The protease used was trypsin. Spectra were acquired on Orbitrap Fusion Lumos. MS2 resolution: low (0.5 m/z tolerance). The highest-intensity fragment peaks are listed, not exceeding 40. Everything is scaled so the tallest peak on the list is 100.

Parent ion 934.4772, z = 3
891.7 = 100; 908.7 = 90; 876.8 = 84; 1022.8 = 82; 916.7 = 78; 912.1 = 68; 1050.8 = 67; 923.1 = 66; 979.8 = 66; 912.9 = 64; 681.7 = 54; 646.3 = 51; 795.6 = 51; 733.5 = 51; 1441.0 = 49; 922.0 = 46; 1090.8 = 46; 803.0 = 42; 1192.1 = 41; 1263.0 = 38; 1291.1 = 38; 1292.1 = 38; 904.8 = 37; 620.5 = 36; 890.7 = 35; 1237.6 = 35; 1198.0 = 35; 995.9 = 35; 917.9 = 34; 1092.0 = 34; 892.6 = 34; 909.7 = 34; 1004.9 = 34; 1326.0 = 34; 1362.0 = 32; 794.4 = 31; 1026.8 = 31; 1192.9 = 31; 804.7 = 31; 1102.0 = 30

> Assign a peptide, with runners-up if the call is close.
ILNDPELLAAFQDPEIMSALQDVMK, confident, 99%

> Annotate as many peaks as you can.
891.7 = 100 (y(8)+); 908.7 = 90 (b(8)+); 876.8 = 84 (y(15)++); 1022.8 = 82 (y(9)+); 916.7 = 78 (n/a); 912.1 = 68 (y(16)++); 1050.8 = 67 (b(10)+); 923.1 = 66 (n/a); 979.8 = 66 (b(9)+); 912.9 = 64 (n/a); 681.7 = 54 (y(12)++); 646.3 = 51 (n/a); 795.6 = 51 (b(7)+); 733.5 = 51 (y(6)+); 1441.0 = 49 (b(13)+); 922.0 = 46 (n/a); 1090.8 = 46 (n/a); 803.0 = 42 (y(14)++); 1192.1 = 41 (n/a); 1263.0 = 38 (b(23)++); 1291.1 = 38 (n/a); 1292.1 = 38 (n/a); 904.8 = 37 (n/a); 620.5 = 36 (y(5)+); 890.7 = 35 (b(16)++ or b(8)-H2O+); 1237.6 = 35 (n/a); 1198.0 = 35 (n/a); 995.9 = 35 (n/a); 917.9 = 34 (n/a); 1092.0 = 34 (n/a); 892.6 = 34 (y(8)+ isotope); 909.7 = 34 (b(8)+ isotope); 1004.9 = 34 (n/a); 1326.0 = 34 (b(12)+); 1362.0 = 32 (y(12)+); 794.4 = 31 (n/a); 1026.8 = 31 (n/a); 1192.9 = 31 (n/a); 804.7 = 31 (y(7)+); 1102.0 = 30 (n/a)